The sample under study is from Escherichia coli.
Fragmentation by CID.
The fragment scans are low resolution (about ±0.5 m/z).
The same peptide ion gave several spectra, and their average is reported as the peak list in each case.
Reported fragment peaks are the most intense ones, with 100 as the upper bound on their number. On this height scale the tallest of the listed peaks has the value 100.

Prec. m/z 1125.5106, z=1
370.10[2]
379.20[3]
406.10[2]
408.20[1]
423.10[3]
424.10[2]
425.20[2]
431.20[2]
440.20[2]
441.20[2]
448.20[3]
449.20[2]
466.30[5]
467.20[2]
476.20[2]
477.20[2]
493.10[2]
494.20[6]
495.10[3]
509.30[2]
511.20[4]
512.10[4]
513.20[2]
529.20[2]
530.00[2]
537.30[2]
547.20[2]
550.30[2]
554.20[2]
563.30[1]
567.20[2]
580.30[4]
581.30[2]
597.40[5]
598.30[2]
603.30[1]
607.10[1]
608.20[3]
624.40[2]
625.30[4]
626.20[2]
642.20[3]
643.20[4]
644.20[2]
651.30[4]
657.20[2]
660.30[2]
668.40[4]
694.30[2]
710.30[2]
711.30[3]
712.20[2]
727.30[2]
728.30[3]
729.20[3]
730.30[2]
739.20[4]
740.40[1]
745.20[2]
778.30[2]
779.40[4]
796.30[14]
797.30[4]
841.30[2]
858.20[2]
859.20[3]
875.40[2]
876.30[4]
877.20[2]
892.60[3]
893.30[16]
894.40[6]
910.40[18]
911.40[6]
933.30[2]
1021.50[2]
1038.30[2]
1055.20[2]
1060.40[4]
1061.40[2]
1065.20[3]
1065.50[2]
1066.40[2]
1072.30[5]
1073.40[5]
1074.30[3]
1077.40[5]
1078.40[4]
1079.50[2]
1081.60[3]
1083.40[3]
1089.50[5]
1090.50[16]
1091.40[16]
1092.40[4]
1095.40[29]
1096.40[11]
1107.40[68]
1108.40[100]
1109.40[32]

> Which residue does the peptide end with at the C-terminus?
R, that is, arginine.

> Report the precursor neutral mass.
Computed: 1124.503 Da. Method: (m/z − 1.00728) × 1.

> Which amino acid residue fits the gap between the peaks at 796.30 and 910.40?
gap=114.10; residue=asparagine (N); residue mass=114.04

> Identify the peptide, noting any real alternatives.
* SQNGAAMSFGR (99%)

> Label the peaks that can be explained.
796.30 -> y8, 797.30 -> y8 isotope, 893.30 -> y9-NH3, 894.40 -> y9-NH3 isotope, 910.40 -> y9, 911.40 -> y9 isotope, 1107.40 -> p-H2O, 1108.40 -> p-NH3

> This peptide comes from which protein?
Formate acetyltransferase 1 (pflB, P09373), residues 269 to 279.